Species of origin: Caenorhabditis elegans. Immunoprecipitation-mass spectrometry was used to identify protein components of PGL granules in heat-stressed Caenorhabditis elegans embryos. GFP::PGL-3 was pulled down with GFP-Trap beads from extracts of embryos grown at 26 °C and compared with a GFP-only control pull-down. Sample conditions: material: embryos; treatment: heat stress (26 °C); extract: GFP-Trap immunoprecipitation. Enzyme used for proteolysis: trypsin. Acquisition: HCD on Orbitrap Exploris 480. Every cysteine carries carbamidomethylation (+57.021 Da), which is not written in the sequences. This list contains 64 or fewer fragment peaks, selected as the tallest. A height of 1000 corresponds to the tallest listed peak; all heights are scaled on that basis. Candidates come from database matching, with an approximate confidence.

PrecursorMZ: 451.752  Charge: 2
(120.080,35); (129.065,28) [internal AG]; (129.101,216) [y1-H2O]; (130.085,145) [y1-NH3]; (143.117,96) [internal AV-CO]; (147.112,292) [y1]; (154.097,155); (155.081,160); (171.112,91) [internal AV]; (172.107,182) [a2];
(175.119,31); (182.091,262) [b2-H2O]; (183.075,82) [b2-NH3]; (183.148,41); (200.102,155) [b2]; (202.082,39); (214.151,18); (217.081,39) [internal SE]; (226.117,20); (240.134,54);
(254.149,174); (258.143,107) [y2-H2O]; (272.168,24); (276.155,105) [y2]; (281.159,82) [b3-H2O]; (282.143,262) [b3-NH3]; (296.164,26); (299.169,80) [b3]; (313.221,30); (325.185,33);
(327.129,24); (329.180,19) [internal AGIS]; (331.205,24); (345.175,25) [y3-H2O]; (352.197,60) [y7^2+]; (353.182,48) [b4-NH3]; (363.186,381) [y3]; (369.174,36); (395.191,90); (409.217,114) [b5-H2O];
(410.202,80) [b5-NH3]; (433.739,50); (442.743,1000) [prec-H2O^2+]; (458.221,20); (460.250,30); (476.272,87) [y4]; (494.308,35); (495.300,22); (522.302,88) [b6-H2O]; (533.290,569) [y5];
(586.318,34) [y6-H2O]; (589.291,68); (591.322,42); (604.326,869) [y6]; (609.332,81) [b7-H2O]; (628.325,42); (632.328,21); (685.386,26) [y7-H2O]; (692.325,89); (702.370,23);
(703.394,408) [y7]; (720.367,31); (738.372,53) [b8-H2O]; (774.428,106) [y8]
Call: QAVAGISEK
Posterior probability: 99%
Molecular formula: C38H67N11O14; Calculated monoisotopic mass: 901.4869 Da; Share of listed intensity explained: 81%; Protein: Tubulin-specific chaperone D (tbcd-1, Q19493); Location: 1152-1160; Precursor neutral mass: 901.489 Da; Residues whose order the peaks leave open: none